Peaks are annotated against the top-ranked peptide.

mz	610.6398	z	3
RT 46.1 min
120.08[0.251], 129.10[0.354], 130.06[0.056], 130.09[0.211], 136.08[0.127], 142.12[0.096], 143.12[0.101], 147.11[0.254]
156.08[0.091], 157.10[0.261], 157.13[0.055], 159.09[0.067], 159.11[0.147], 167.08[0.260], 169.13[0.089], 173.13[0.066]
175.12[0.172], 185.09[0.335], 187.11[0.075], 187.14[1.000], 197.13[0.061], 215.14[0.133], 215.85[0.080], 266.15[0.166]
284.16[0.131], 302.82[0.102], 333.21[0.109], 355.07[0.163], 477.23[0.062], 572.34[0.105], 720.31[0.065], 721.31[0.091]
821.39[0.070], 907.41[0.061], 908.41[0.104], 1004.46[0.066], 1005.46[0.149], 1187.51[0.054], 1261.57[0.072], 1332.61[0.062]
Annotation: y1-H2O at 129.10, y1-NH3 at 130.09, y1 at 147.11, imm(W) at 159.09, a2 at 187.14, b2-H2O at 197.13, b2 at 215.14, internal PSV-H2O at 266.15, internal PSV at 284.16, y3 at 333.21, y11 at 1261.57, y12 at 1332.61
Peptide call: TIPSVAGDWDRSPDSVK 90%
PTMs: none
Monoisotopic mass: 1828.8955 Da
Precursor mass error: +1.1 ppm
Share of listed intensity explained: 44%
Bond coverage: 5 of 16
Observed mass: 1828.898 Da
Order not shown by the fragments: T1-I2, P3-V5, G7-D14, S15-V16

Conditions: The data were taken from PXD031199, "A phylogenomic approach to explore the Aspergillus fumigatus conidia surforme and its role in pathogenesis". The digestion used trypsin. MS instrument: Q Exactive HF.